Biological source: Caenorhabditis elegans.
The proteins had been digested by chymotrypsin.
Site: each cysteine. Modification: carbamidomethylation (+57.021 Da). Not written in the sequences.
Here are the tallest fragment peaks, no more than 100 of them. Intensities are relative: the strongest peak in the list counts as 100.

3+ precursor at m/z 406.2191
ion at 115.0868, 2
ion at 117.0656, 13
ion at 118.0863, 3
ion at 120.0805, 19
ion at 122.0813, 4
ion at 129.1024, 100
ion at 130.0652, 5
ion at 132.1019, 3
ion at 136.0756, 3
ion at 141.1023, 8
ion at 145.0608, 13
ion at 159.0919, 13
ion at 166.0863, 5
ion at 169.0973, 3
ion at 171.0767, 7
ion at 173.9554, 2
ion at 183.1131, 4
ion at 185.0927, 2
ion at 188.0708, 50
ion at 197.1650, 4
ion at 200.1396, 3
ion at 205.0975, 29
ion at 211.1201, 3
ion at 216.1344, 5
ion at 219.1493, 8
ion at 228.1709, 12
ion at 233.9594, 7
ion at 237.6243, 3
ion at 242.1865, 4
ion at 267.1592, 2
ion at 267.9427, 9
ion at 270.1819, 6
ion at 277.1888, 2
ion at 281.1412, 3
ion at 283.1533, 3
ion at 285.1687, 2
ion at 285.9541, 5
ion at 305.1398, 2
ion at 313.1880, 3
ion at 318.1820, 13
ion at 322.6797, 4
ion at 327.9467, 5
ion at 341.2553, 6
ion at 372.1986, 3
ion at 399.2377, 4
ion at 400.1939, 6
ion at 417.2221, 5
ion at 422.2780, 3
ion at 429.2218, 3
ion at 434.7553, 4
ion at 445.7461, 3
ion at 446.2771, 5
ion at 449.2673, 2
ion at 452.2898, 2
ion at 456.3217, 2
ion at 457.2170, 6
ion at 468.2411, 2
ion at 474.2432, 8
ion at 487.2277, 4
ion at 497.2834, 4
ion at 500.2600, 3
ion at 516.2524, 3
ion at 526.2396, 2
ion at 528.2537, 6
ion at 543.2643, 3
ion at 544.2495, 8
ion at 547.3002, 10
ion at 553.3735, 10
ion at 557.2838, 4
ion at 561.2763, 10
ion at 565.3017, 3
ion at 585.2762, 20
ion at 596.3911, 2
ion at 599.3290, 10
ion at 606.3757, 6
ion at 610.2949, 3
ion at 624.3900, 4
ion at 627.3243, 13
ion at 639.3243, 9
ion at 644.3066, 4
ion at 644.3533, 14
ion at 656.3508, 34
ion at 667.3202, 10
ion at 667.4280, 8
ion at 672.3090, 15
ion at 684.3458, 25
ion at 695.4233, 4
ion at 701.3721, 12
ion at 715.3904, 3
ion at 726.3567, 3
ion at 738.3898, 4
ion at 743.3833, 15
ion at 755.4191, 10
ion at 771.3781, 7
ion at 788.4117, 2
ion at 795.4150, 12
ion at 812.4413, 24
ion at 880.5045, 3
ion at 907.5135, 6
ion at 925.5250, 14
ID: SGARDGQVKIW
Assignment confidence: 99%
Mods: none
Molecular formula: C53H85N17O16
Calculated mass: 1215.6360 Da
Bond coverage: 8 of 10
Protein: DDB1- and CUL4-associated factor 13 (dcaf-13, Q23494)
Taxon: Caenorhabditis elegans
Measured neutral mass: 1215.635 Da
Stretches of unproven order: S1-G2, A3-R4
Assignments: 205.0975 y1, 318.1820 y2, 446.2771 y3, 145.0608 b2, 372.1986 b4, 487.2277 b5, 544.2495 b6, 672.3090 b7, 771.3781 b8, 526.2396 b6-H2O, 117.0656 a2, 516.2524 a6, 743.3833 a8, 159.0919 imm(W)